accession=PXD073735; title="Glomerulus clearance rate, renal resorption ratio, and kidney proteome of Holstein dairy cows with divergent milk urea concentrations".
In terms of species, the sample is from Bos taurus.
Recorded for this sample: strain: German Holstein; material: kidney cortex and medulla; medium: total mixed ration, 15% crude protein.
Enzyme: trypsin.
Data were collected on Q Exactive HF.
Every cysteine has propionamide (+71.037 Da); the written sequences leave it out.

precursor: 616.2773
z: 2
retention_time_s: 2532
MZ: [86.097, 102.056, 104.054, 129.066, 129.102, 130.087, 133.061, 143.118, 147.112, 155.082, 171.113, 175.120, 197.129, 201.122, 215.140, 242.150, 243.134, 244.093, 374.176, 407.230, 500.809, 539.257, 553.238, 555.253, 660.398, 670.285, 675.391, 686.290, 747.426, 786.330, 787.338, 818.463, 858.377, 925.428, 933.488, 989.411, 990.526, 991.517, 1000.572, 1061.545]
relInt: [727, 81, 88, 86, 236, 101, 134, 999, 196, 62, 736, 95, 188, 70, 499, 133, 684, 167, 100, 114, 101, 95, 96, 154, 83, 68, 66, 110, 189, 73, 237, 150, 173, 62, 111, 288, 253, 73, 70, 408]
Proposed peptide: IEMATM[+15.9949]GGYSR, secure
Elemental formula: C50H82N14O18S2
Monoisotopic mass: 1230.5373 Da
Error: +2.2 ppm
Intensity explained: 38%
Cleavages seen: 6 of 10
Protein's organism: Bos taurus
Measured neutral mass: 1230.540 Da
Stretches of unproven order: I1-E2, G7-S10
Interpreted peaks: 86.097 (imm(L/I)); 243.134 (b2); 215.140 (a2); 989.411 (y9); 787.338 (y7); 858.377 (y8); 686.290 (y6); 374.176 (b3); 539.257 (y5); 175.120 (y1); 104.054 (imm(M)); 102.056 (imm(E))
Further peaks fit a co-eluting peptide: AVAGDASESALLK (2+, m/z 616.33): 147.112 (y1); 171.113 (b2); 242.150 (b3); 747.426 (y7); 818.463 (y8); 933.488 (y9); 1061.545 (y11)